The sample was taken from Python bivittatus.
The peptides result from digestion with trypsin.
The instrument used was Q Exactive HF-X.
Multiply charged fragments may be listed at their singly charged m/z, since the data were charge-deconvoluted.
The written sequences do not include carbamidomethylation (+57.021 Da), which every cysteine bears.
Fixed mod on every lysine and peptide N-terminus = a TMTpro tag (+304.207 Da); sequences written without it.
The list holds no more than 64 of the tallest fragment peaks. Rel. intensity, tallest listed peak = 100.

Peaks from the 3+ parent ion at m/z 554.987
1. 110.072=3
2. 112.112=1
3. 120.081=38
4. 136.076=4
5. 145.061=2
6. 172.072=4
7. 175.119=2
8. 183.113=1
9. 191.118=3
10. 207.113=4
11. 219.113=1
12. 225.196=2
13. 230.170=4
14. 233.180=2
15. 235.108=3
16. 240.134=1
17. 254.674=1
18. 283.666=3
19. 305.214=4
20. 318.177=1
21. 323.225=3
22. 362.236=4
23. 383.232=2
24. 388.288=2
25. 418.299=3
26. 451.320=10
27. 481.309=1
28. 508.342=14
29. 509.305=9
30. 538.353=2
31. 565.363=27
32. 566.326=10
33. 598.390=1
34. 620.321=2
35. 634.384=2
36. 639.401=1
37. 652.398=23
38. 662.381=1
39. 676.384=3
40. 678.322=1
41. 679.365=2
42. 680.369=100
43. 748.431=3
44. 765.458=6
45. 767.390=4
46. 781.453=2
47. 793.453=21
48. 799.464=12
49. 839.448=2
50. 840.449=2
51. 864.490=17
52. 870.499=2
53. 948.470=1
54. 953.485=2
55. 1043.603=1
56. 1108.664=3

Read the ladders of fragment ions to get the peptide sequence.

From precursor m/z 554.987 and charge 3+, the neutral mass comes to 1661.939 Da.

y fragments, read from the C-terminus, starting with one water and one proton (19.018):
y1 451.320: +432.302 = K(+304.21)
y2 508.342: +57.022 = G
y3 565.363: +57.021 = G
y4 652.398: +87.035 = S
y5 799.464: +147.066 = F
y6 870.499: +71.035 = A
The whole peptide (MH+) lies 792.45 above the last y ion, matching a gap that this step does not resolve

b series, reading in from the N-terminus, initial value a proton (1.007):
b1 362.236: +361.229 = G with the terminal +304.21
b2 509.305: +147.069 = F
b3 566.326: +57.021 = G
b4 680.369: +114.043 = N
b5 793.453: +113.084 = L/I
b6 864.490: +71.037 = A

Peptide match GFGNIAFSGGK; calc. mass 1661.939 Da. The mass differences alone cannot distinguish L from I.

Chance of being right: 99%
Annotation: 451.320 is y1, 508.342 is y2, 254.674 is y2²⁺, 565.363 is y3, 652.398 is y4, 799.464 is y5, 870.499 is y6, 362.236 is b1, 509.305 is b2, 566.326 is b3, 680.369 is b4, 793.453 is b5, 864.490 is b6, 634.384 is y4-H2O, 781.453 is y5-H2O, 481.309 is a2, 765.458 is a5, 145.061 is int SG, 172.072 is int GN, 191.118 is int AF-CO, 207.113 is int FS-CO, 219.113 is int AF, 235.108 is int FS, 120.081 is immonium F, 305.214 is whole tag